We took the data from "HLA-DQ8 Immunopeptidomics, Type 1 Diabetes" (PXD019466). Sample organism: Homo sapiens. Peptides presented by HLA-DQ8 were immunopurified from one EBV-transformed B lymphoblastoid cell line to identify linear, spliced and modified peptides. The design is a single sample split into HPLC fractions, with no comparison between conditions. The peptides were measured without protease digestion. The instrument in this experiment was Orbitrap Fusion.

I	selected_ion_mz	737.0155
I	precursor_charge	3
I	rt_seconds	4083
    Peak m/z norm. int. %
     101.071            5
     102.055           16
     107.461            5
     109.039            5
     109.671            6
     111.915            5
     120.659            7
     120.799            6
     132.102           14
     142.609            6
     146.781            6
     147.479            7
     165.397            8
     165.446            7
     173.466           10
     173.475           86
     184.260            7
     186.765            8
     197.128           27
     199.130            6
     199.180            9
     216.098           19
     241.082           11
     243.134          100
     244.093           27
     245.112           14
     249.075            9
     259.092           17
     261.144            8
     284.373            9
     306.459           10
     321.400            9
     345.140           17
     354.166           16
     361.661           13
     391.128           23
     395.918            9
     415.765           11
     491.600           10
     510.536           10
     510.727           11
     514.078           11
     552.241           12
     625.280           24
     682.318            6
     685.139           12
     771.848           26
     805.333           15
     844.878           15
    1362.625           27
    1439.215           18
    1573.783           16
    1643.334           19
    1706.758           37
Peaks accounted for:
101.071,Imm-Q
102.055,Imm-E
132.102,y1
216.098,a2
243.134,y2-H2O
244.093,b2
261.144,y2
345.140,internal-SQE
391.128,b3
510.727,b9²⁺
552.241,b10-H2O²⁺
625.280,b11²⁺
844.878,b15-H2O²⁺
1362.625,b12
1706.758,b15
Best match: DQM(ox)AQKSQSTQISQELEEL
Probability: 90%
Lower-ranked matches: none
Modified residues: oxidation on M3
Elemental formula: C89H149N25O38S
Calculated mass: 2208.0216 Da
Error: +1.4 ppm
Share of listed intensity explained: 42%
Protein match: Low affinity immunoglobulin epsilon Fc receptor (FCER2, P06734)
Residues: 77-95
Species: Homo sapiens
Order taken from the database: D1-Q2, A4-S9, T10-Q11, S13-E15, L16-E17